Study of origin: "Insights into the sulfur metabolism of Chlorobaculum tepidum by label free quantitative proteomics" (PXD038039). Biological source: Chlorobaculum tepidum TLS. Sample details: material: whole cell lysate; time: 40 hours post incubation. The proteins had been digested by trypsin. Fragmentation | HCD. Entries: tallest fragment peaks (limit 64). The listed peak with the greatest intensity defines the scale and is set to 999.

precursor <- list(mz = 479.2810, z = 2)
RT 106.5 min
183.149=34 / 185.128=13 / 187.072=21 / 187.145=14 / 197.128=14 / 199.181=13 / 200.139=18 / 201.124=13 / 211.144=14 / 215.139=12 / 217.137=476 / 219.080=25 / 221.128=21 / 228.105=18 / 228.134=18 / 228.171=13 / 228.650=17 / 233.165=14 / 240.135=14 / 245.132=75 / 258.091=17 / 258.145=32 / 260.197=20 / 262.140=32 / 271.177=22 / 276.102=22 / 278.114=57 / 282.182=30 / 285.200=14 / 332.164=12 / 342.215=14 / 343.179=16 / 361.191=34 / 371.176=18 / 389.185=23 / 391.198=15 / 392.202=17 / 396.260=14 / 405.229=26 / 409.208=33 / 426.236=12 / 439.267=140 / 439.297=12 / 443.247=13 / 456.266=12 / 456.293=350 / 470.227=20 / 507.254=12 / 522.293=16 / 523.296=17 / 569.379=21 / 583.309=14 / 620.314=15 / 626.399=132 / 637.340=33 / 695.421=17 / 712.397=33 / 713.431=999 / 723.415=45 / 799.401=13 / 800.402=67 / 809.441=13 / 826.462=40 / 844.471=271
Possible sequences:
1. IMSGIPALR [99%]
Chemical formula: C42H76N12O11S
Calculated monoisotopic mass: 956.5477 Da
Mass error: -0.3 ppm
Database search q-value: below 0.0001
From protein: ATP phosphoribosyltransferase (hisG, Q8KB10)
Residues: 236-244
Neutral mass: 956.547 Da
Order taken from the database: P6-R9
Annotation: 183.15 IP-CO internal, 185.13 AL internal, 211.14 IP internal, 217.14 a2, 219.08 MS internal, 228.65 y4++, 240.14 SGI-H2O internal, 245.13 b2, 258.09 MSG-H2O internal, 258.15 SGI internal, 271.18 y2-NH3, 276.10 MSG internal, 282.18 IPA internal, 332.16 b3, 342.22 y3-NH3, 361.19 a4, 371.18 b4-H2O, 389.19 b4, 439.27 y4-NH3, 456.29 y4, 569.38 y5, 626.40 y6, 695.42 y7-H2O, 713.43 y7, 826.46 y8-H2O, 844.47 y8